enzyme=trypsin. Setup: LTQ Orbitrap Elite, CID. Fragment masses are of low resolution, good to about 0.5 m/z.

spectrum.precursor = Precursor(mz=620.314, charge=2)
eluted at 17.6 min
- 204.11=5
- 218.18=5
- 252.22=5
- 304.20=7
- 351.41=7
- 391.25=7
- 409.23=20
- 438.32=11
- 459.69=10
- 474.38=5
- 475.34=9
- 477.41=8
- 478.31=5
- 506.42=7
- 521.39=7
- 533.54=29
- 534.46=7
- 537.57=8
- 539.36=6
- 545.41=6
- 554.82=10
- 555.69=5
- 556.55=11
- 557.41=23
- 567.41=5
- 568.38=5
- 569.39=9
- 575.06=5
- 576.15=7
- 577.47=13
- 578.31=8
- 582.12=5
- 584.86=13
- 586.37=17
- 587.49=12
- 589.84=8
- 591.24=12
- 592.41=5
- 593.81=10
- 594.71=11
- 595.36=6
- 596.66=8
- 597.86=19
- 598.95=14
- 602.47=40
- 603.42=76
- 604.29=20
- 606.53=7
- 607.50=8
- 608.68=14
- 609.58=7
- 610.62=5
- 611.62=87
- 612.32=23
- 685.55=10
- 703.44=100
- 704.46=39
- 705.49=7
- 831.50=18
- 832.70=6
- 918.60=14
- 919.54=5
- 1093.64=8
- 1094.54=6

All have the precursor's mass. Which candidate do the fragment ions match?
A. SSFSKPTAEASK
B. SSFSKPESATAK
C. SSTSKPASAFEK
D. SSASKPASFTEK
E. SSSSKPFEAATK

Option B: SSFSKPESATAK. Count the b and y ions that match: 9 for A, 11 for B, 3 for C, 3 for D and 3 for E.

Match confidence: 0.99
Ions assigned: 218.18 [y2] | 304.20 [b3-18] | 391.25 [b4-18] | 409.23 [b4] | 477.41 [y5] | 533.54 [y10^2+] | 537.57 [b5] | 611.62 [parent-18^2+] | 703.44 [y7] | 704.46 [y7 M+1] | 831.50 [y8] | 832.70 [y8 M+1] | 918.60 [y9] | 919.54 [y9 M+1] | 1093.64 [b11] | 1094.54 [b11 M+1]